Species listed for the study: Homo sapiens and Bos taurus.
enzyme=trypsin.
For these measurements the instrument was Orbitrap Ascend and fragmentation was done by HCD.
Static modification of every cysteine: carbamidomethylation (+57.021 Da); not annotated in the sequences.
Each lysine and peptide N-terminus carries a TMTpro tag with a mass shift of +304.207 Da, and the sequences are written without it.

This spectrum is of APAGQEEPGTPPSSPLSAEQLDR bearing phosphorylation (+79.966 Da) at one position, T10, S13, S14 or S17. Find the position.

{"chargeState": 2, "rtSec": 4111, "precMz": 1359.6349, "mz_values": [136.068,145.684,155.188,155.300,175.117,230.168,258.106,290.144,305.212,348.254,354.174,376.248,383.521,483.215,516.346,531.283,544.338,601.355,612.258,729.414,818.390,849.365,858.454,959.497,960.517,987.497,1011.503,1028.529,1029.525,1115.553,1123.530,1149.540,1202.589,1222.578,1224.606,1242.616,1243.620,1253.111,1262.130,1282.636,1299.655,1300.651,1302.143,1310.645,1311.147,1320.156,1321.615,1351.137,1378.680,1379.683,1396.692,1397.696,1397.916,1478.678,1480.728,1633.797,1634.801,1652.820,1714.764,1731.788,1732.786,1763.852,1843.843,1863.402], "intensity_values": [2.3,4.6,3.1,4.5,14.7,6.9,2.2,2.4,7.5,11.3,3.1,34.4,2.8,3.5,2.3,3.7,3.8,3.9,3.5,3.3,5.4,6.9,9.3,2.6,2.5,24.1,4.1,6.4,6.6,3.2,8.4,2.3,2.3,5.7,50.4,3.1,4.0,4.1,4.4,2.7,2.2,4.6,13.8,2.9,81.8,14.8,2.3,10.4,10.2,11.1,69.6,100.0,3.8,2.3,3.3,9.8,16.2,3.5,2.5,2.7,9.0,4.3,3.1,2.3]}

It sits on T10: APAGQEEPGT[+79.9663]PPSSPLSAEQLDR. Supporting ion data: y11 at 1202.589 and y13 at 1396.692. Fit: T10, not S13. y10 at 1115.553, y11 at 1202.589 and y13 at 1396.692: consistent with T10, not with S14. Evidence: y7 at 818.390, y9 at 1028.529 and y13 at 1396.692. Fits T10. Does not fit S17.

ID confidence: 99%
Peak annotations:
- y1, 175.117
- QE internal, 258.106
- y2, 290.144
- tag ion, 305.212
- a1, 348.254
- PAGQ internal, 354.174
- b1, 376.248
- PAGQE internal, 483.215
- a3, 516.346
- y4, 531.283
- b3, 544.338
- b4, 601.355
- PAGQEE internal, 612.258
- b5, 729.414
- y7, 818.390
- b6, 858.454
- a7, 959.497
- b7, 987.497
- y9-NH3, 1011.503
- y9, 1028.529
- y9 13C, 1029.525
- y10, 1115.553
- y11, 1202.589
- b10-H3PO4, 1224.606
- prec-H3PO4++, 1310.645
- prec-NH3++, 1351.137
- y13-H2O, 1378.680
- y13-H2O 13C, 1379.683
- y13, 1396.692
- y13 13C, 1397.696
- y16-H3PO4, 1633.797
- y16-H3PO4 13C, 1634.801
- y16-NH3, 1714.764
- y16, 1731.788